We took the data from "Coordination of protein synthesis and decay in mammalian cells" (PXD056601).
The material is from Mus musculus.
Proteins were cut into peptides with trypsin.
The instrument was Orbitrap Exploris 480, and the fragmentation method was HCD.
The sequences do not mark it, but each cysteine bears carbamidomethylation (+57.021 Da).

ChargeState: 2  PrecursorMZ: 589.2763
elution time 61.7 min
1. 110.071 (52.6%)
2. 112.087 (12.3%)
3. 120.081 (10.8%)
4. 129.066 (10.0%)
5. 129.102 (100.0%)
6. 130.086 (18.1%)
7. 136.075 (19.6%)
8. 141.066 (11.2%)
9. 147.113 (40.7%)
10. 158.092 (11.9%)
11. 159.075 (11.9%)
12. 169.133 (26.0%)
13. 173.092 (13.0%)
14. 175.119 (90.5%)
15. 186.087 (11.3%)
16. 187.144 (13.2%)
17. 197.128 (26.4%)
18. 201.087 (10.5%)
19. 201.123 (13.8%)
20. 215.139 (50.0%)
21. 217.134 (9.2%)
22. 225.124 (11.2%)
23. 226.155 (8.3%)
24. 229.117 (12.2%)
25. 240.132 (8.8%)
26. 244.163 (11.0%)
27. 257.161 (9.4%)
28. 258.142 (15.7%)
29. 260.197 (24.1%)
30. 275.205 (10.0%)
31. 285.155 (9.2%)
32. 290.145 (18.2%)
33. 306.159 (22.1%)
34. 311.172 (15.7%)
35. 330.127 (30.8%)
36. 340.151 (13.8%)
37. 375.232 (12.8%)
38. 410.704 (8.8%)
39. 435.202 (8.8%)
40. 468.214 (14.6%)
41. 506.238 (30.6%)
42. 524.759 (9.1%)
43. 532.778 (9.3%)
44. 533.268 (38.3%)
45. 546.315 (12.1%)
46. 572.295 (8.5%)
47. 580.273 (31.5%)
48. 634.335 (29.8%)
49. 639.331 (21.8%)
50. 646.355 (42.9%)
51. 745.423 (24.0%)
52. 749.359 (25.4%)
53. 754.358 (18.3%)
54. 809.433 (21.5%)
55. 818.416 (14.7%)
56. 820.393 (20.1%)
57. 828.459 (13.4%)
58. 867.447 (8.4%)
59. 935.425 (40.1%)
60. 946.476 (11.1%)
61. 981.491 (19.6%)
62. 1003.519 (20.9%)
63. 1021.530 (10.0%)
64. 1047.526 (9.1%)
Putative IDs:
  ELDADKAEMR - 0.99
Modifications: none | Elemental formula: C47H80N14O19S | Protein's organism: Mus musculus | Termini: one end was not made by the enzyme
Peak identities: 112.09 = imm. R-NH3; 158.09 = y1-NH3; 175.12 = y1; 215.14 = a2; 225.12 = b2-H2O; 306.16 = y2; 340.15 = b3-H2O; 410.70 = y7++; 435.20 = y3; 468.21 = y8++; 506.24 = y4; 524.76 = y9++; 580.27 = parent-H2O++; 634.34 = y5; 749.36 = y6; 820.39 = y7; 935.43 = y8